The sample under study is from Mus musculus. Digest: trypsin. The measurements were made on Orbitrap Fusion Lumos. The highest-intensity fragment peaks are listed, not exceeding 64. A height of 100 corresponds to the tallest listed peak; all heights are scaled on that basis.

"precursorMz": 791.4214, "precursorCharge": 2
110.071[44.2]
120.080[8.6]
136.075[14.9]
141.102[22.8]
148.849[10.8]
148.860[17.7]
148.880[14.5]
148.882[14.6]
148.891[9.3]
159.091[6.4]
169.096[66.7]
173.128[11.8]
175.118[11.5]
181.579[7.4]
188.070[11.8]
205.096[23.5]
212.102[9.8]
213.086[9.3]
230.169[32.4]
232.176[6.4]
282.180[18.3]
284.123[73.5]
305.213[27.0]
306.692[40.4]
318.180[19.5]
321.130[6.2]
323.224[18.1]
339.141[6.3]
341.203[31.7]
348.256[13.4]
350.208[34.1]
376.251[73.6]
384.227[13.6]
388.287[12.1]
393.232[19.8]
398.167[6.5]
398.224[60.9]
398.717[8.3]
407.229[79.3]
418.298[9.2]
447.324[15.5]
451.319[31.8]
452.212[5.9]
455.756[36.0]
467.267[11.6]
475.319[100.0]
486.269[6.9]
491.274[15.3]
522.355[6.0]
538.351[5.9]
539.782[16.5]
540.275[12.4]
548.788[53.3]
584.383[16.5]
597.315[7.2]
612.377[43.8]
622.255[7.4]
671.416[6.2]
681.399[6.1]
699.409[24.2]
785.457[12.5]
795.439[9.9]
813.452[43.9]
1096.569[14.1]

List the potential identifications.
* (tmtpro)-AVHSNPADPALW - 0.99

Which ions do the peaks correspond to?
205.096 -> y1 +W | 318.180 -> y2 +L | 486.269 -> y4 +PA | 376.251 -> b1 +(tmtpro)-A | 475.319 -> b2 +V | 612.377 -> b3 +H | 699.409 -> b4 +S | 813.452 -> b5 +N | 455.756 -> b6++ +P | 491.274 -> b7++ +A | 1096.569 -> b8 +D | 548.788 -> b8++ | 597.315 -> b9++ +P | 681.399 -> b4-H2O | 795.439 -> b5-H2O | 539.782 -> b8-H2O++ | 540.275 -> b8-NH3++ | 348.256 -> a1 | 447.324 -> a2 | 584.383 -> a3 | 671.416 -> a4 | 785.457 -> a5 | 141.102 -> int(PA-CO) | 169.096 -> int(PA) | 212.102 -> int(NP) | 213.086 -> int(DP) | 282.180 -> int(PAL) | 284.123 -> int(PAD) | 321.130 -> int(HSN-H2O) | 339.141 -> int(HSN) | 398.167 -> int(NPAD) | 452.212 -> int(PADPA) | 110.071 -> immonium H | 159.091 -> immonium W | 305.213 -> cleaved tag

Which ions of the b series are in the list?
b1, b2, b3, b4, b5, b6, b7, b8 and b9.